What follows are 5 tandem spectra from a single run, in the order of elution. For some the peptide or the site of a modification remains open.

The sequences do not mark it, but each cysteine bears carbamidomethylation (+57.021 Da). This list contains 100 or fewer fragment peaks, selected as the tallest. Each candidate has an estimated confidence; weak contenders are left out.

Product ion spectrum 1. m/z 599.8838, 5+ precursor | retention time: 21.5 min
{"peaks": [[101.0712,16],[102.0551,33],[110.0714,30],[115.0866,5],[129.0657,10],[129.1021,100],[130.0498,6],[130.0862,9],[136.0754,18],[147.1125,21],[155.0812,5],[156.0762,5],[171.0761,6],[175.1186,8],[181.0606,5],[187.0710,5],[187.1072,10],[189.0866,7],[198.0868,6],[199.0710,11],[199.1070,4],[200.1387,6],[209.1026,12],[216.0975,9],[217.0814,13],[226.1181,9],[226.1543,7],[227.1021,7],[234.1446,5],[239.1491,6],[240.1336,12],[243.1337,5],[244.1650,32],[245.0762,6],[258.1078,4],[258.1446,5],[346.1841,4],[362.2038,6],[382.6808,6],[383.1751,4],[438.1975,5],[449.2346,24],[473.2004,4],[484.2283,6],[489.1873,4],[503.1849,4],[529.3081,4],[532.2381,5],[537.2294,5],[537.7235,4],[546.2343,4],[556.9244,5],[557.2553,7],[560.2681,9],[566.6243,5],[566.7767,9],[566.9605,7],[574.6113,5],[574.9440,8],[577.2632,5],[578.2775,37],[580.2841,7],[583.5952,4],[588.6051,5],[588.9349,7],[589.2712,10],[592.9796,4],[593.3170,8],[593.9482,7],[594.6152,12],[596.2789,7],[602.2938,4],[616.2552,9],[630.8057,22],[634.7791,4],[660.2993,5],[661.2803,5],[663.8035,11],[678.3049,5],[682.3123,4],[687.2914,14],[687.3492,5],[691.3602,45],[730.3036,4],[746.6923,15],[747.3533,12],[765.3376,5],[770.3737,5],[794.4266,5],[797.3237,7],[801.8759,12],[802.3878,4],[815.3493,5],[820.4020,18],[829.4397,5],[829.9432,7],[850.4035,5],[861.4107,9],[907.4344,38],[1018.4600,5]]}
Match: KDEGEGAAGAGDHKDPSLGAGEAASKESEPK (90%)
Fragment matches: 102.0551 = imm. E | 110.0714 = imm. H | 129.1021 = y1-H2O | 130.0862 = y1-NH3 | 147.1125 = y1 | 187.1072 = y3 2+ | 226.1181 = b2-H2O | 226.1543 = y2-H2O | 227.1021 = b2-NH3 | 240.1336 = int SLG-H2O | 244.1650 = y2 | 258.1078 = int EGA | 258.1446 = int SLG | 566.7767 = y11 2+ | 596.2789 = p-H2O 5+ | 602.2938 = y12 2+ | 616.2552 = b6 | 630.8057 = y13 2+ | 687.2914 = b7 | 687.3492 = y14 2+ | 746.6923 = y23 3+ | 770.3737 = y24 3+ | 815.3493 = b9

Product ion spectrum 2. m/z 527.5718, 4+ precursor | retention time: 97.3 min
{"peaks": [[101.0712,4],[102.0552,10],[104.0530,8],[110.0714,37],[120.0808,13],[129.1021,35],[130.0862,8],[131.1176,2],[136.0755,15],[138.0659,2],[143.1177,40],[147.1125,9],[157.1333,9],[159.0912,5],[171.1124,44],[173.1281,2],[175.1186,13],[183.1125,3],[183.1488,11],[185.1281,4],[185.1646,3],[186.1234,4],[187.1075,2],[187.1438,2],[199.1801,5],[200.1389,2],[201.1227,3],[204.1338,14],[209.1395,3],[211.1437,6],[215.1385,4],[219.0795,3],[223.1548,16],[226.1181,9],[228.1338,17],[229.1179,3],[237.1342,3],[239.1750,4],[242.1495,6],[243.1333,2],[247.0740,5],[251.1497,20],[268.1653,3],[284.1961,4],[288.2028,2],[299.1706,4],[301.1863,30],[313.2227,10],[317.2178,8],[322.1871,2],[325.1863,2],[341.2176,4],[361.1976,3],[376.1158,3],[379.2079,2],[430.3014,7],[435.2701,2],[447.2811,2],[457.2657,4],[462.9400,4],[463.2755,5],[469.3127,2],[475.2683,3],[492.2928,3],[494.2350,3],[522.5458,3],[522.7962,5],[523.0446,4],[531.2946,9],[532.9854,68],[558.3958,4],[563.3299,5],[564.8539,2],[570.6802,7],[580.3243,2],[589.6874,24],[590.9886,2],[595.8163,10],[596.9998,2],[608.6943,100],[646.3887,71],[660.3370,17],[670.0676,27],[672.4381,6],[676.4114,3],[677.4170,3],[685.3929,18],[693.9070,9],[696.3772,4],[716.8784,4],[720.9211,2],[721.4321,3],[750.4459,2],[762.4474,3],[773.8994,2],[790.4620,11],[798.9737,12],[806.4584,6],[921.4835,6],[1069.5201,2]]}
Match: VALGGLPLPLARPRPGAAPGAR (99%)
Fragment matches: 143.1177 = a2 | 157.1333 = int AL-CO | 171.1124 = b2 | 175.1186 = y1 | 183.1488 = int LP-CO | 185.1281 = int AL | 211.1437 = int LP | 226.1181 = int PGA | 228.1338 = int LGG | 242.1495 = int ALG | 268.1653 = int GLP | 284.1961 = b3 | 299.1706 = int ALGG | 313.2227 = a4 | 325.1863 = int GGLP | 341.2176 = b4 | 462.9400 = y14 3+ | 463.2755 = y14 3+ isotope | 475.2683 = y10 2+ | 532.9854 = y16 3+ | 570.6802 = y17 3+ | 580.3243 = y12-NH3 2+ | 589.6874 = y18 3+ | 608.6943 = y19 3+ | 646.3887 = y20 3+ | 670.0676 = y21 3+ | 685.3929 = y14-NH3 2+ | 693.9070 = y14 2+ | 696.3772 = y8 | 750.4459 = y15 2+ | 790.4620 = y16-NH3 2+ | 798.9737 = y16 2+

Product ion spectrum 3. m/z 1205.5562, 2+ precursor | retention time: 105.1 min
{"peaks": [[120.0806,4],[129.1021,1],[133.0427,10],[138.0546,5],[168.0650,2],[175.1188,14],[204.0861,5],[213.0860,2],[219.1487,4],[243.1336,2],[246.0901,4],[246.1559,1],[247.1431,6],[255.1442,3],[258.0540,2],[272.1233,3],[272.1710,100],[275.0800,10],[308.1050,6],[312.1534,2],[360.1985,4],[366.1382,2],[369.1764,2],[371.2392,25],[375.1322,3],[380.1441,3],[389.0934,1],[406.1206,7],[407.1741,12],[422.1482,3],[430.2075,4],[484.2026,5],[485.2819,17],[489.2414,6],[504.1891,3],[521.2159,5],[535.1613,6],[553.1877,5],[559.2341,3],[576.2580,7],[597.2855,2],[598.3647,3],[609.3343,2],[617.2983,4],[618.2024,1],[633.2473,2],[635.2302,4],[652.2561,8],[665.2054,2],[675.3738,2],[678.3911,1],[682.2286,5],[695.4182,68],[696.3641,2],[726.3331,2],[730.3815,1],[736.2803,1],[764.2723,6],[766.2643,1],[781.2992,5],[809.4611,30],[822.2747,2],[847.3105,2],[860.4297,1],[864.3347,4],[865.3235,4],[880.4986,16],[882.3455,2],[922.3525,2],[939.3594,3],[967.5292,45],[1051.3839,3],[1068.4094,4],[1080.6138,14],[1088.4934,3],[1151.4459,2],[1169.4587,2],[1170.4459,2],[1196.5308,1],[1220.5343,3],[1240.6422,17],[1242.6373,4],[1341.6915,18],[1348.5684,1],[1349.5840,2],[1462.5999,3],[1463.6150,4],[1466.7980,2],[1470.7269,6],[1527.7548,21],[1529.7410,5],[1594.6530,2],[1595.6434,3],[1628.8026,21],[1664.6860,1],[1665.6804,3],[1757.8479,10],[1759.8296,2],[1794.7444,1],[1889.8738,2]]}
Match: VFCNMETGETCISANPLNVPR with an M+1 precursor (90%)
Fragment matches: 120.0806 = imm. F | 133.0427 = imm. C(cam) | 175.1188 = y1 | 219.1487 = a2 | 246.0901 = int NM | 247.1431 = b2 | 255.1442 = y2-NH3 | 272.1710 = y2 | 275.0800 = int CN | 308.1050 = int FC | 371.2392 = y3 | 375.1322 = int NME | 406.1206 = int CNM | 407.1741 = b3 | 422.1482 = int FCN | 485.2819 = y4 | 504.1891 = b4-NH3 | 521.2159 = b4 | 535.1613 = int CNME | 553.1877 = int FCNM | 598.3647 = y5 | 635.2302 = b5-NH3 | 652.2561 = b5 | 678.3911 = y6-NH3 | 695.4182 = y6 | 764.2723 = b6-NH3 | 781.2992 = b6 | 809.4611 = y7 | 864.3347 = b7-H2O | 865.3235 = b7-NH3 | 880.4986 = y8 | 882.3455 = b7 | 939.3594 = b8 | 967.5292 = y9 | 1051.3839 = b9-NH3 | 1068.4094 = b9 | 1080.6138 = y10 | 1151.4459 = b10-H2O | 1169.4587 = b10 | 1196.5308 = p-NH3 2+ | 1240.6422 = y11 | 1341.6915 = y12 | 1470.7269 = y13 | 1527.7548 = y14 | 1628.8026 = y15 | 1757.8479 = y16

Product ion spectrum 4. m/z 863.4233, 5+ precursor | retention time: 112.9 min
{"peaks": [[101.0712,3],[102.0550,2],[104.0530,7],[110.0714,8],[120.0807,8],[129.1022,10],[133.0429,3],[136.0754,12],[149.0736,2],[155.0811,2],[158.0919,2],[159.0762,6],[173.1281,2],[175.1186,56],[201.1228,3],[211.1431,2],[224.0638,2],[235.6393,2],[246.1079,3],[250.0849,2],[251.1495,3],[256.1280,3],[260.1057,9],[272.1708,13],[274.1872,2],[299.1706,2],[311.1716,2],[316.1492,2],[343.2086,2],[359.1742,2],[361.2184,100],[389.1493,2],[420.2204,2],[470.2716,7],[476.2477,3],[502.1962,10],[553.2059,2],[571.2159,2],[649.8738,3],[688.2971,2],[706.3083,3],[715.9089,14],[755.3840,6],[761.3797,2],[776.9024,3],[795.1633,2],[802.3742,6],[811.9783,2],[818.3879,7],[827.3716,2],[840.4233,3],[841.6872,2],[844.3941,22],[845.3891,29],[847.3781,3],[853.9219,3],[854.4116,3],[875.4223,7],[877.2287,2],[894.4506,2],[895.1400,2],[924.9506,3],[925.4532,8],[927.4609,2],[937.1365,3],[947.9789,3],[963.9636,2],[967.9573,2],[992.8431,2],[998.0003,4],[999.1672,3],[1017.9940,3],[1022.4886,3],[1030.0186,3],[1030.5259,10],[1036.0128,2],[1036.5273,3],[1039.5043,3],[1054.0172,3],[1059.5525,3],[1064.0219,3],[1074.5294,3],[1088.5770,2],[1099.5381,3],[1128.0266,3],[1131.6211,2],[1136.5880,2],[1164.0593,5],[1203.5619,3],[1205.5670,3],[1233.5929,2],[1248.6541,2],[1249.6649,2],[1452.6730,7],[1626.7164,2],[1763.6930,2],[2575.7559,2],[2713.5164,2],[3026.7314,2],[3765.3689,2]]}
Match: TGSSLLKEEEEDGQEGSIHNLPLVTSQRPFYDGPMPTPR with an M+1 precursor (80%) or TGSSLLKEEEEDGQEGSIHN(deam)LPLVTSQRPFYDGPMPTPR (5%)
Deamidation and a 13C precursor both add about 1 Da.
Fragment matches for the leading candidate: 101.0712 = imm. Q | 102.0550 = imm. E | 104.0530 = imm. M | 110.0714 = imm. H | 120.0807 = imm. F | 136.0754 = imm. Y | 158.0919 = y1-NH3 | 159.0762 = b2 | 175.1186 = y1 | 235.6393 = y4 2+ | 246.1079 = b3 | 272.1708 = y2 | 470.2716 = y4 | 755.3840 = y7 | 875.4223 = y15 2+ | 924.9506 = y16 2+ | 925.4532 = y16 2+ isotope | 937.1365 = y25 3+ | 1030.0186 = y18 2+ | 1030.5259 = y18 2+ isotope | 1074.5294 = b10 | 1203.5619 = b11 | 1205.5670 = b33 3+

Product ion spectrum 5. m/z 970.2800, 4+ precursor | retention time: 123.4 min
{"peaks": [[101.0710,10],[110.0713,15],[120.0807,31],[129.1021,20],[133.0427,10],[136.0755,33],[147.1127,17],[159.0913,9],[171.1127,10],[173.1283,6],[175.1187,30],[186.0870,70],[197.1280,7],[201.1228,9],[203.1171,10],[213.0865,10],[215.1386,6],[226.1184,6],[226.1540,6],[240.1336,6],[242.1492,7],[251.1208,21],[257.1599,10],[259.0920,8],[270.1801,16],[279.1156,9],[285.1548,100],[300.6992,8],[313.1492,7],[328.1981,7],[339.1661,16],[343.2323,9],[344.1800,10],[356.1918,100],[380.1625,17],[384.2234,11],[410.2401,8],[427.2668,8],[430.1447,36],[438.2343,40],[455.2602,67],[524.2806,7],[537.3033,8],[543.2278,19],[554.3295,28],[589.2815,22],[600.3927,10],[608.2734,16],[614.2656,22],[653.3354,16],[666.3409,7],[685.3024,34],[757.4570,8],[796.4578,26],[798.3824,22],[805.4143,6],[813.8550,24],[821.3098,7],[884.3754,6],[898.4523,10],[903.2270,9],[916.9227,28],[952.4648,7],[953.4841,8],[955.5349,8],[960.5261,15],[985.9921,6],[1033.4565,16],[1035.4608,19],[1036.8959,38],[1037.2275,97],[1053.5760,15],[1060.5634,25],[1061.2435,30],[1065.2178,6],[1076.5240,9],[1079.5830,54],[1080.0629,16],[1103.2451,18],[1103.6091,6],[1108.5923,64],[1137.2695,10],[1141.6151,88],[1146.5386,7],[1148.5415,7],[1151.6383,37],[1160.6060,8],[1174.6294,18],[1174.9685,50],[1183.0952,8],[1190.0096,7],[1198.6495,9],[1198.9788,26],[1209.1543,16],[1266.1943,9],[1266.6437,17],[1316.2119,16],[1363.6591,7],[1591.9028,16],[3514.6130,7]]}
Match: ANVAVVSGAPLQGQLVARPSSINYMVAPVTGNDVGIRR with an M+1 precursor (85%)
Fragment matches: 101.0710 = imm. Q | 136.0755 = imm. Y | 171.1127 = int VA | 173.1283 = int SI-CO | 175.1187 = y1 | 186.0870 = b2 | 197.1280 = int PV | 201.1228 = int SI | 226.1184 = int GAP | 242.1492 = int LQ | 257.1599 = a3 | 270.1801 = int VAV | 285.1548 = b3 | 300.6992 = y5 2+ | 313.1492 = int SGAP | 328.1981 = a4 | 339.1661 = b4-NH3 | 356.1918 = b4 | 384.2234 = int NVAV | 410.2401 = int APLQ | 427.2668 = a5 | 438.2343 = b5-NH3 | 455.2602 = b5 | 524.2806 = int PLQGQ | 537.3033 = b6-NH3 | 554.3295 = b6 | 600.3927 = y5 | 1036.8959 = y29 3+ | 1037.2275 = y29 3+ isotope | 1060.5634 = y30 3+ | 1079.5830 = y31 3+ | 1108.5923 = y32 3+ | 1141.6151 = y33 3+ | 1174.6294 = y34 3+ | 1174.9685 = y34 3+ isotope

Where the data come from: Derived from Homo sapiens. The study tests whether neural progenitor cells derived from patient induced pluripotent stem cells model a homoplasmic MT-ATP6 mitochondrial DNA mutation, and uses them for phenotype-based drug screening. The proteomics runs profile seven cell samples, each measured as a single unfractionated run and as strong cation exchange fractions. The peptides come from proteins digested with trypsin. Fragmentation was carried out by HCD.